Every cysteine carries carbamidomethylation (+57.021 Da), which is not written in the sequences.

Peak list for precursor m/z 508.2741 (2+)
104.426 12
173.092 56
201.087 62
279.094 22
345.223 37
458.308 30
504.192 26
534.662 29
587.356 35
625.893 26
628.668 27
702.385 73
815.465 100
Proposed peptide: AELDELLGR
Confidence in the match: 99%
Share of listed intensity explained: 73% | Backbone bonds with an ion: 5 of 8 | Species: Ferrimicrobium acidiphilum | Neutral mass: 1014.534 Da
Labelled peaks: 173.09 = a2, 201.09 = b2, 345.22 = y3, 458.31 = y4, 587.36 = y5, 702.39 = y6, 815.47 = y7

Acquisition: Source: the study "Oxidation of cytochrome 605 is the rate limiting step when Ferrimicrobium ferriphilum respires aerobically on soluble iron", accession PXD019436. This one is from Ferrimicrobium acidiphilum DSM 19497. Experimental condition: strain: DSM 19497; material: cells. Proteolysis was carried out with trypsin. The mass spectrometer used was Orbitrap Fusion, with HCD as the fragmentation method.